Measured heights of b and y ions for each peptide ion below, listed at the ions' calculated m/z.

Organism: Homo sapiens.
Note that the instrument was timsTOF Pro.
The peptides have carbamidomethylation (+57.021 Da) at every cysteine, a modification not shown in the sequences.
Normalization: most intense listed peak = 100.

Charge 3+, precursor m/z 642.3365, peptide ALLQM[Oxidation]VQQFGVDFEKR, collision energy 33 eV
290.166 | 21 [y4++] / 298.213 | 17 [b3+] / 303.214 | 27 [y2+] / 347.680 | 10 [y5++] / 397.214 | 30 [y6++] /
425.725 | 40 [y7++] / 426.271 | 4 [b4+] / 432.257 | 33 [y3+] / 499.259 | 5 [y8++] / 573.307 | 18 [b5+] /
579.325 | 26 [y4+] / 627.317 | 51 [y10++] / 672.375 | 37 [b6+] / 676.852 | 32 [y11++] / 694.352 | 47 [y5+] /
750.369 | 20 [y12++] / 793.420 | 19 [y6+] / 800.433 | 20 [b7+] / 814.398 | 49 [y13++] / 850.442 | 100 [y7+] /
870.941 | 17 [y14++] / 927.483 | 20 [y15++] / 928.492 | 5 [b8+] / 997.510 | 33 [y8+] / 1125.569 | 11 [y9+] /
1132.582 | 18 [b10+] / 1253.627 | 21 [y10+]

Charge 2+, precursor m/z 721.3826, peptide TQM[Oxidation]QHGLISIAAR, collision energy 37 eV
230.114 | 65 [b2+] / 317.193 | 48 [y3+] / 377.149 | 57 [b3+] / 430.277 | 74 [y4+] / 505.208 | 42 [b4+] /
517.309 | 47 [y5+] / 630.393 | 43 [y6+] / 642.266 | 75 [b5+] / 699.288 | 11 [b6+] / 743.477 | 38 [y7+] /
800.499 | 100 [y8+] / 812.372 | 73 [b7+] / 925.456 | 9 [b8+] / 937.558 | 78 [y9+] / 1065.616 | 17 [y10+] /
1212.652 | 29 [y11+]

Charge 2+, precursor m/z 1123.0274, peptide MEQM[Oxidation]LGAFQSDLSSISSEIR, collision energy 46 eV
389.149 | 49 [b3+] / 504.278 | 62 [y4+] / 536.184 | 32 [b4+] / 591.310 | 100 [y5+] / 649.268 | 51 [b5+] /
704.394 | 52 [y6+] / 706.290 | 70 [b6+] / 777.327 | 90 [b7+] / 791.426 | 52 [y7+] / 878.458 | 59 [y8+] /
924.395 | 48 [b8+] / 991.542 | 30 [y9+] / 1052.454 | 25 [b9+] / 1106.569 | 54 [y10+] / 1193.601 | 68 [y11+] /
1321.659 | 38 [y12+] / 1367.597 | 12 [b12+] / 1468.728 | 11 [y13+] / 1539.765 | 73 [y14+] / 1596.786 | 28 [y15+]